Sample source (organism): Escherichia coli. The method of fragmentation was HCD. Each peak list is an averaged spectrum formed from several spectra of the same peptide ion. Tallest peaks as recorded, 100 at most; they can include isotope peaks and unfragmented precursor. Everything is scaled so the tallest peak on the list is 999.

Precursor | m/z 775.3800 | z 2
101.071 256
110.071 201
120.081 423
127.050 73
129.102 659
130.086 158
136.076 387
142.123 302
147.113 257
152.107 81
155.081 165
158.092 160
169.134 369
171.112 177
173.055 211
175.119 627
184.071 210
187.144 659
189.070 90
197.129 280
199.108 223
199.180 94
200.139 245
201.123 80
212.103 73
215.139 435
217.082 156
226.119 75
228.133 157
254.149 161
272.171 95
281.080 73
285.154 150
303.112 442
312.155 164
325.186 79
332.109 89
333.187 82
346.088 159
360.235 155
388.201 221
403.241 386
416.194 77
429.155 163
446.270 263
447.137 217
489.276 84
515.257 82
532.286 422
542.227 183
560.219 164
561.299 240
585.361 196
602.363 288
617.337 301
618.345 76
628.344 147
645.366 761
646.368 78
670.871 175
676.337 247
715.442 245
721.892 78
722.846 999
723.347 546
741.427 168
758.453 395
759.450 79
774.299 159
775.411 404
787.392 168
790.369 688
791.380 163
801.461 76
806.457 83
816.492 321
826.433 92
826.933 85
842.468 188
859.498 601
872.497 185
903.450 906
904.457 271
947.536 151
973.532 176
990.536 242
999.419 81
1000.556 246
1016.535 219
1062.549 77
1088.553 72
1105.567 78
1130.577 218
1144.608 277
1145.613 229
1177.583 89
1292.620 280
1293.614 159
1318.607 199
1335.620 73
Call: LTDDDMTIIEGK(carb)R
Probability correct: 0.99
Modified residues: carbamylation on K12
Formula: C63H108N18O25S
Bond coverage: 9 of 12
Interpreted peaks: [(158.092, "y1-NH3"), (175.119, "y1"), (187.144, "a2"), (197.129, "b2-H2O"), (215.139, "b2"), (312.155, "b3-H2O"), (332.109, "internal TDD"), (346.088, "internal DDD"), (403.241, "y3"), (447.137, "internal TDDD"), (515.257, "y4-NH3"), (532.286, "y4"), (560.219, "b5"), (628.344, "y5-NH3"), (645.366, "y5"), (646.368, "y5+i"), (741.427, "y6-NH3"), (758.453, "y6"), (759.450, "y6+i"), (842.468, "y7-NH3"), (859.498, "y7"), (990.536, "y8"), (1105.567, "y9"), (1318.607, "y11-NH3"), (1335.620, "y11")]